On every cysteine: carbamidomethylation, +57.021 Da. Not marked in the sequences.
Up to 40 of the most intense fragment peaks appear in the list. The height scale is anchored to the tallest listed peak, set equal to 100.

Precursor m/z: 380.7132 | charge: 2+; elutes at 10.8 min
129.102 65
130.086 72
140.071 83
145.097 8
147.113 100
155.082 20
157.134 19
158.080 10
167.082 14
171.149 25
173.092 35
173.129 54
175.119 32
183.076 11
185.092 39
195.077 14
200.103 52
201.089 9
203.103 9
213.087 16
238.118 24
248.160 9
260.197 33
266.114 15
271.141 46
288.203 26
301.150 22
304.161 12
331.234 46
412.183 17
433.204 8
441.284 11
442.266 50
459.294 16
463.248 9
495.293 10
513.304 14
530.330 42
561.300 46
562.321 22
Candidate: ETAQALK, 0.65; ETAQAIK, 0.30
These differ only by I and L, which have the same mass.
What each peak is, assuming the first:
  147.113 y1+
  130.086 y1-NH3+
  129.102 y1-H2O+
  442.266 y4-NH3+
  331.234 y3+
  271.141 int AQA
  530.330 y5+
  260.197 y2+
  301.150 int TAQ
  412.183 b4-H2O+
  213.087 b2-H2O+
  459.294 y4+
  513.304 y5-NH3+
  441.284 y4-H2O+
  203.103 a2+

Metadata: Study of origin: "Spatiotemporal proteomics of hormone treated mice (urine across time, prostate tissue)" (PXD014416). The sample comes from Mus musculus. Conditions of this sample: material: prostate; treatment: untreated; time: 8 weeks. Protein digestion was performed with trypsin. Note that the data were acquired on Q Exactive with HCD fragmentation.